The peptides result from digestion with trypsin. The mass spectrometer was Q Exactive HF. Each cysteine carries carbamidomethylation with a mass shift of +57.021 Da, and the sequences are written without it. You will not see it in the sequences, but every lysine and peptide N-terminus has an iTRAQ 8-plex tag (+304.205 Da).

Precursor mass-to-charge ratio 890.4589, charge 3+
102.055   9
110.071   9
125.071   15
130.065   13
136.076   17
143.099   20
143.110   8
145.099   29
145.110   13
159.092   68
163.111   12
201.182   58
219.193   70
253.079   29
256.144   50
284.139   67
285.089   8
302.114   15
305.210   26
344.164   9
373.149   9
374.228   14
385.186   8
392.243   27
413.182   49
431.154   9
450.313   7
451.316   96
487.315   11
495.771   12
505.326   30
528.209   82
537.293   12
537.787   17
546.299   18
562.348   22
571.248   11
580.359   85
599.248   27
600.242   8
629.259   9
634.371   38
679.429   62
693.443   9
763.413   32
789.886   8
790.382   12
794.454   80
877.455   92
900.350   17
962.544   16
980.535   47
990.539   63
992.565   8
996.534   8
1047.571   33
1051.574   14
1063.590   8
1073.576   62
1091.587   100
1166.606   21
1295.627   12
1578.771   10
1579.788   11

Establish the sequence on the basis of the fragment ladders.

The precursor has m/z 890.4589 and charge 3+, which gives a neutral mass of 2668.355 Da.

y ladder, starting at 19.018 for water plus a proton, read from the C-terminus:
y1 451.316: +432.298 = K(+304.21)
y2 580.359: +129.043 = E
y3 679.429: +99.070 = V
y4 794.454: +115.025 = D
y5 980.535: +186.081 = W
y6 1051.574: +71.039 = A
y7 1166.606: +115.032 = D
y? 1578.771: +412.165 = a gap of unknown composition
Beyond the last y ion, up to the whole peptide (MH+): 1090.59 = a gap of unknown composition

b series, reading in from the N-terminus, initial value a proton (1.007):
b1 392.243: +391.236 = S with the terminal +304.21
b2 505.326: +113.083 = L/I
b3 634.371: +129.045 = E
b4 763.413: +129.042 = E
b5 877.455: +114.042 = N
b6 990.539: +113.084 = L/I
b7 1091.587: +101.048 = T

Result: SLEENLT[412.165 Da]DAWDVEK, incomplete where a mass is shown. L is written for L/I.

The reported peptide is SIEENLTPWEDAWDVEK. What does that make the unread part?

PWE weighs 412.175, for the gap of 412.165.
Calculated mass 2668.348 Da; observed 2668.355 Da.

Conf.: confident, 99%
Fragment assignments: 451.316 y1; 580.359 y2; 679.429 y3; 794.454 y4; 980.535 y5; 1051.574 y6; 1166.606 y7; 1295.627 y8; 1578.771 y10; 789.886 y10++; 392.243 b1; 505.326 b2; 634.371 b3; 763.413 b4; 877.455 b5; 990.539 b6; 1091.587 b7; 562.348 y2-H2O; 487.315 b2-H2O; 1073.576 b7-H2O; 962.544 a6; 1063.590 a7; 256.144 internal PW-CO; 284.139 internal PW; 302.114 internal WD; 373.149 internal DAW; 385.186 internal TPW; 413.182 internal PWE; 431.154 internal WED; 528.209 internal PWED; 599.248 internal PWEDA; 102.055 Imm-E; 159.092 Imm-W; 305.210 intact tag; 790.382 y10++ M+1; 1579.788 y10 M+1